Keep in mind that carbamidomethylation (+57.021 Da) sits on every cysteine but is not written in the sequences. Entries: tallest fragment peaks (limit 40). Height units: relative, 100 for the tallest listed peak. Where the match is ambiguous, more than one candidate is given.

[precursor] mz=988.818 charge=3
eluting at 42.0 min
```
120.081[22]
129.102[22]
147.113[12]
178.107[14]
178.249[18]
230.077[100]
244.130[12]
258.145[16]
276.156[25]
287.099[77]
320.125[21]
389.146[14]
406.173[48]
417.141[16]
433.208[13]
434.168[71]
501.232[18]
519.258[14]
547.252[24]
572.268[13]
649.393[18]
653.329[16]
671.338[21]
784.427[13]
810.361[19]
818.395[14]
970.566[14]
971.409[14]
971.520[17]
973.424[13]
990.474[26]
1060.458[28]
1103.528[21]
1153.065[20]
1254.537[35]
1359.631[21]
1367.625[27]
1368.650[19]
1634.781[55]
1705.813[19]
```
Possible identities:
1. NDGFIIVAADDKAPAVLGHSYNGTFDEK	confident
Formula: C132H198N34O44; Calculated monoisotopic mass: 2963.4301 Da; Bonds covered: 15 of 27; Residues the ladder does not order: N1-D2, A8-K12, P14-V16, G18-H19, N22-D26
Identified fragments: 120.081 imm F, 129.102 y(1)-18, 147.113 y(1), 230.077 b(2), 244.130 int. DK, 258.145 y(2)-18, 276.156 y(2), 287.099 b(3), 320.125 int. DGF, 406.173 a(4), 417.141 b(4)-17, 433.208 int. DGFI, 434.168 b(4), 519.258 a(5), 547.252 b(5), 810.361 y(7), 973.424 y(8), 1060.458 y(9), 1103.528 y(21)(2+), 1153.065 y(22)(2+), 1254.537 y(11), 1367.625 y(12), 1634.781 y(15), 1705.813 y(16)

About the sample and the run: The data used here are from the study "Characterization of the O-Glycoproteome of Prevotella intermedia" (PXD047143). Source organism: Prevotella intermedia ATCC 25611 = DSM 20706. Sample details: strain: ATCC 25611. Proteins were proteolysed with trypsin. MS instrument: Orbitrap Fusion Lumos.